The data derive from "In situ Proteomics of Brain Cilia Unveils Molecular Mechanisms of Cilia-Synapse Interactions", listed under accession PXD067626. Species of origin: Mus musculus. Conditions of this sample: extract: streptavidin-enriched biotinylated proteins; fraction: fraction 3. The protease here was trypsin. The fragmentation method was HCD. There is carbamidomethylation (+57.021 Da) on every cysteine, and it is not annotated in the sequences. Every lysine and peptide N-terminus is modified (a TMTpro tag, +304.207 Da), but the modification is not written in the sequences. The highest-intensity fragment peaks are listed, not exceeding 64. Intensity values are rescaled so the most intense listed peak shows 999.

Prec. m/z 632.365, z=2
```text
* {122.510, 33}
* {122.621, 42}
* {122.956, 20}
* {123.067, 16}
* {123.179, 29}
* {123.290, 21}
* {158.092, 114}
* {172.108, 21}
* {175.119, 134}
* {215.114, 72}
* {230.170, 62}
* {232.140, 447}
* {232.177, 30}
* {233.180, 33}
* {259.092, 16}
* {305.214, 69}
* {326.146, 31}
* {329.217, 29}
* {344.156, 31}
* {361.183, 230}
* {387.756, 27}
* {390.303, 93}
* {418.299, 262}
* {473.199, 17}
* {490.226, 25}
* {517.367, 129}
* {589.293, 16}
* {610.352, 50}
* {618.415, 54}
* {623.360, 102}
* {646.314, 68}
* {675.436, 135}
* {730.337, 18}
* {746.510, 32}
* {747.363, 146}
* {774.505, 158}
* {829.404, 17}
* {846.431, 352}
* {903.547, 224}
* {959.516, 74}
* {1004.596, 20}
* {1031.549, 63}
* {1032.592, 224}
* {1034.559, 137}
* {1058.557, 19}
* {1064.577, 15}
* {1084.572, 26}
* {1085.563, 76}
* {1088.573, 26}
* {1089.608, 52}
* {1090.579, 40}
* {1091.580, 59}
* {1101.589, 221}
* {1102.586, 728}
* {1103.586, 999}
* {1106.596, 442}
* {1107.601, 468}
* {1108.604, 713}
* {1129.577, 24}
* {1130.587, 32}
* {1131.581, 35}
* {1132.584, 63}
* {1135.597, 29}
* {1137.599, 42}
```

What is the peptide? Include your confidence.
IVTGVEEGR
Chance of being right: 99%

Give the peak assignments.
y(1)-NH3+ 158.09, y(1)+ 175.12, y(2)-NH3+ 215.11, y(2)+ 232.14, tag ion 305.21, y(3)-NH3+ 344.16, y(3)+ 361.18, a(1)+ 390.30, b(1)+ 418.30, y(4)-NH3+ 473.20, y(4)+ 490.23, b(2)+ 517.37, y(5)+ 589.29, b(3)+ 618.42, parent-H2O++ 623.36, y(6)+ 646.31, b(4)+ 675.44, y(7)-NH3+ 730.34, a(5)+ 746.51, y(7)+ 747.36, b(5)+ 774.51, y(8)-NH3+ 829.40, y(8)+ 846.43, b(6)+ 903.55, a(7)+ 1004.60, b(7)+ 1032.59, b(8)+ 1089.61

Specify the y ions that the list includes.
y1, y2, y3, y4, y5, y6, y7 and y8.

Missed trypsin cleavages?
Missed sites: 0.

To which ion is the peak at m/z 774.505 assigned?
At m/z 774.505: b(5)+, corresponding to the first 5 residues (IVTGV), charge 1+.

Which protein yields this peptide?
Sodium/potassium-transporting ATPase subunit alpha-1 (Atp1a1, Q8VDN2), residues 758 to 766 (not unique: other genes encoding it, 4).